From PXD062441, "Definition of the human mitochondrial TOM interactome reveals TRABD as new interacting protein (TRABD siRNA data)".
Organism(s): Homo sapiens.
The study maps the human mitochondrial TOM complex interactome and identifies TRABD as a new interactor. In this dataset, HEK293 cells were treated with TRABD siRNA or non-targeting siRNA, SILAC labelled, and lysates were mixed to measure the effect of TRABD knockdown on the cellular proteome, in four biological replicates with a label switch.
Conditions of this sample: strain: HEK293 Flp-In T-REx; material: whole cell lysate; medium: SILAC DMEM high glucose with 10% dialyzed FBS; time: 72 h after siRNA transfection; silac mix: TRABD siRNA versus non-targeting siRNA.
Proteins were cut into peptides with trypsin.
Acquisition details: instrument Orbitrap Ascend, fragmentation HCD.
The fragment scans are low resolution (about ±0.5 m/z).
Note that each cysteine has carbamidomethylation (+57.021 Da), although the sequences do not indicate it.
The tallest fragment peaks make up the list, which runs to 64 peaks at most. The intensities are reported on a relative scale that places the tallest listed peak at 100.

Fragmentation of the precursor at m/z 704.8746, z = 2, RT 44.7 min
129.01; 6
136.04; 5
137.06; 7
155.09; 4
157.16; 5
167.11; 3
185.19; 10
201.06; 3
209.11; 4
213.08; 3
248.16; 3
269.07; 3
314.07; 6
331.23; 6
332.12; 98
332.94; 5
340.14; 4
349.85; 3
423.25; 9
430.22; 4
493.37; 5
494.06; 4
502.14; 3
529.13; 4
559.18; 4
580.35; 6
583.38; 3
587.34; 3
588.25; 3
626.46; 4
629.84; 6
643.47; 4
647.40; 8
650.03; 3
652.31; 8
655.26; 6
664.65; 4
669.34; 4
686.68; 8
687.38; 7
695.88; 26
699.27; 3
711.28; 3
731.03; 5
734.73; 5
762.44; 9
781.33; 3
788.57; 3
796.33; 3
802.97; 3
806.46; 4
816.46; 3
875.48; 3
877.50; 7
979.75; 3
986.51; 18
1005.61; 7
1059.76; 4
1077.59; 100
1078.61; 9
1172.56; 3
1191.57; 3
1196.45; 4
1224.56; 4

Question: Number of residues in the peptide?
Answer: The peptide is 13 residues long.

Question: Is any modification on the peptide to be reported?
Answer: Yes. Modification list: a heavy SILAC label on R5 and a heavy SILAC label on R13.

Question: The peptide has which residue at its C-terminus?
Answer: R, arginine.

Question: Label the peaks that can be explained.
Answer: 129.01: b2; 167.11: y1-H2O; 185.19: y1; 332.12: y2; 423.25: b5; 430.22: y3-NH3; 647.40: y5; 695.88: parent-H2O²⁺; 762.44: b8; 875.48: b9; 986.51: y8; 1077.59: b11; 1078.61: b11 M+1; 1191.57: y10-H2O; 1224.56: b12

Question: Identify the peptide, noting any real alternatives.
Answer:
1) GAAGR[Label:13C(6)15N(4)]PLELSDFR[Label:13C(6)15N(4)] | 99%

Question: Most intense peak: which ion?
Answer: The ion b11 accounts for m/z 1077.59: the first 11 residues (GAAGRPLELSD), charge 1+.

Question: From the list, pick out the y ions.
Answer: y1, y2, y5 and y8.

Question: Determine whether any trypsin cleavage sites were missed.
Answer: The peptide contains none.